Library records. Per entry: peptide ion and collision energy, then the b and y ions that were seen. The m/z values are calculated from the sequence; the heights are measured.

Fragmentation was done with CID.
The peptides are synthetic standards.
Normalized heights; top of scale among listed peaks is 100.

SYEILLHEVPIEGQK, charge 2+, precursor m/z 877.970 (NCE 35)
(251.103 : 2) b2
(275.171 : 1) y2
(332.193 : 9) y3
(380.145 : 13) b3
(461.235 : 8) y4
(493.229 : 13) b4
(493.253 : 13) b8^2
(518.775 : 6) y9^2
(574.320 : 2) y5
(575.317 : 2) y10^2
(591.314 : 1) b10^2
(606.313 : 15) b5
(631.859 : 6) y11^2
(671.372 : 93) y6
(688.401 : 12) y12^2
(712.377 : 1) b12^2
(719.397 : 9) b6
(740.888 : 1) b13^2
(752.922 : 4) y13^2
(770.441 : 33) y7
(804.917 : 1) b14^2
(834.454 : 3) y14^2
(856.456 : 23) b7
(899.483 : 35) y8
(985.499 : 33) b8
(1036.542 : 100) y9
(1084.567 : 76) b9
(1149.626 : 43) y10
(1181.620 : 2) b10
(1262.710 : 16) y11
(1294.704 : 10) b11
(1375.794 : 2) y12
(1423.747 : 14) b12
(1480.768 : 2) b13
(1504.837 : 1) y13
(1608.827 : 6) b14

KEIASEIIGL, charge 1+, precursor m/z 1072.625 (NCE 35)
(302.207 : 1) y3
(371.229 : 3) b3
(415.292 : 1) y4
(442.266 : 3) b4
(529.298 : 2) b5
(544.334 : 1) y5
(631.366 : 1) y6
(658.341 : 15) b6
(702.403 : 1) y7
(771.425 : 45) b7
(815.487 : 2) y8
(884.509 : 100) b8
(941.530 : 29) b9
(944.530 : 1) y9

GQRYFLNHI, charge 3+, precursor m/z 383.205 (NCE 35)
(132.102 : 6) y1
(171.598 : 2) b3^2
(186.087 : 8) b2
(192.106 : 1) y3^2
(248.648 : 17) y4^2
(253.130 : 5) b4^2
(269.161 : 5) y2
(322.182 : 10) y5^2
(326.664 : 74) b5^2
(342.188 : 8) b3
(383.204 : 3) y3
(383.206 : 3) b6^2
(403.713 : 1) y6^2
(481.764 : 46) y7^2
(496.288 : 100) y4
(505.252 : 8) b4
(508.757 : 28) b8^2
(545.793 : 2) y8^2
(643.356 : 14) y5
(652.320 : 13) b5
(765.404 : 1) b6
(806.420 : 1) y6
(879.447 : 1) b7

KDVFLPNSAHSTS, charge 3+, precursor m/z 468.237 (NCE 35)
(172.102 : 1) b3^2
(207.098 : 1) y2
(216.098 : 1) y4^2
(244.129 : 5) b2
(294.130 : 1) y3
(295.132 : 3) y6^2
(302.179 : 7) b5^2
(343.198 : 3) b3
(350.705 : 8) b6^2
(352.154 : 2) y7^2
(400.680 : 86) y8^2
(407.727 : 9) b7^2
(431.188 : 4) y4
(451.243 : 14) b8^2
(486.761 : 1) b9^2
(490.266 : 23) b4
(502.226 : 10) y5
(530.757 : 2) y10^2
(555.291 : 8) b10^2
(580.291 : 1) y11^2
(589.258 : 18) y6
(598.807 : 3) b11^2
(603.350 : 100) b5
(637.804 : 7) y12^2
(649.330 : 87) b12^2
(700.403 : 1) b6
(703.301 : 8) y7
(800.353 : 9) y8
(814.446 : 3) b7
(901.478 : 1) b8
(913.437 : 1) y9
(972.515 : 1) b9
(1060.506 : 1) y10

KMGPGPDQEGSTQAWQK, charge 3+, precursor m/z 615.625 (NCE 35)
(231.129 : 2) y3^2
(236.123 : 1) b5^2
(260.143 : 9) b2
(275.171 : 19) y2
(317.164 : 8) b3
(330.677 : 4) y5^2
(342.163 : 3) b7^2
(381.201 : 16) y6^2
(406.192 : 15) b8^2
(414.217 : 3) b4
(424.717 : 9) y7^2
(453.227 : 14) y8^2
(461.251 : 74) y3
(470.713 : 24) b9^2
(471.238 : 20) b5
(499.224 : 18) b10^2
(517.749 : 11) y9^2
(532.288 : 61) y4
(542.740 : 25) b11^2
(568.291 : 5) b6
(581.778 : 13) y10^2
(593.264 : 13) b12^2
(639.291 : 15) y11^2
(657.293 : 32) b13^2
(660.346 : 42) y5
(683.318 : 29) b7
(687.818 : 7) y12^2
(692.812 : 48) b14^2
(716.329 : 2) y13^2
(761.394 : 34) y6
(764.855 : 16) y14^2
(785.851 : 27) b15^2
(793.366 : 37) y15^2
(811.377 : 16) b8
(848.426 : 22) y7
(849.881 : 100) b16^2
(858.886 : 4) y16^2
(905.448 : 43) y8
(940.419 : 15) b9
(997.441 : 13) b10
(1034.490 : 7) y9
(1084.473 : 12) b11
(1162.549 : 1) y10
(1185.521 : 4) b12
(1313.579 : 1) b13
(1384.616 : 1) b14
(1570.695 : 1) b15